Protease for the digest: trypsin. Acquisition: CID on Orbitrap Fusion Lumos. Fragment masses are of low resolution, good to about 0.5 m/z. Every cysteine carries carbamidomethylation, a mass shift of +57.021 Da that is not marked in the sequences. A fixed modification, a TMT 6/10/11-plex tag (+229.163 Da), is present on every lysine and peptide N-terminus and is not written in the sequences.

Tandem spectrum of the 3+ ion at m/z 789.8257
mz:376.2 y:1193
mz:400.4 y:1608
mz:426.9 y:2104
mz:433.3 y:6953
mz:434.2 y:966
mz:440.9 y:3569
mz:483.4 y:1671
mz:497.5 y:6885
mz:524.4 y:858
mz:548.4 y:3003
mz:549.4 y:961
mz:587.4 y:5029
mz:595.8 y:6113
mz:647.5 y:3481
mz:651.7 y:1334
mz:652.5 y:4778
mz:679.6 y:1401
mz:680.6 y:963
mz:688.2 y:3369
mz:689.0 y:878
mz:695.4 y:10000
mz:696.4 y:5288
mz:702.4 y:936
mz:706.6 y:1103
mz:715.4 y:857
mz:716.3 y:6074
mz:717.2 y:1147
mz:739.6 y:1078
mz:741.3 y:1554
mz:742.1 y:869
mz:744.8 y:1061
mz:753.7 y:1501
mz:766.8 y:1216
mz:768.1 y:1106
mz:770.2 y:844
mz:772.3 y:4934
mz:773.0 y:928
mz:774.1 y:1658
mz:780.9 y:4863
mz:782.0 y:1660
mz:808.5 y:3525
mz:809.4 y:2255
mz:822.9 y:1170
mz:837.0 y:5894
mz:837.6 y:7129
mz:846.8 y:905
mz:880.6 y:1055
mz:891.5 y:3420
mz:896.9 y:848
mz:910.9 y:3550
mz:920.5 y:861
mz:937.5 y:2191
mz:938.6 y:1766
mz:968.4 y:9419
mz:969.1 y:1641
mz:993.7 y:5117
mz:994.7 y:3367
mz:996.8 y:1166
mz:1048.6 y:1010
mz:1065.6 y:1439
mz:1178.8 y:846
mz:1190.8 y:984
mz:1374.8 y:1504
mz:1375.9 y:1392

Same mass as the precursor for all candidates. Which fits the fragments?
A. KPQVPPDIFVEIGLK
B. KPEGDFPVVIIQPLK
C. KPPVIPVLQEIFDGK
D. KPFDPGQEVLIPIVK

Answer: C
b and y ions that find a matching peak: 6 for A, 4 for B, 26 for C and 5 for D.

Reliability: 99%
Labelled peaks:
  376.2 y1
  433.3 y2
  548.4 y3
  695.4 y4
  808.5 y5
  937.5 y6
  1065.6 y7
  1178.8 y8
  1374.8 y10
  688.2 y10++
  744.8 y11++
  891.5 y14++
  587.4 b1
  880.6 b4
  440.9 b4++
  993.7 b5
  497.5 b5++
  595.8 b7++
  716.3 b9++
  780.9 b10++
  837.0 b11++
  910.9 b12++
  968.4 b13++
  996.8 b14++
  920.5 y6-NH3
  1048.6 y7-NH3
  524.4 y7-H2O++
  434.2 y2 iso1
  549.4 y3 iso1
  696.4 y4 iso1
  809.4 y5 iso1
  994.7 b5 iso1
  1375.9 y10 iso1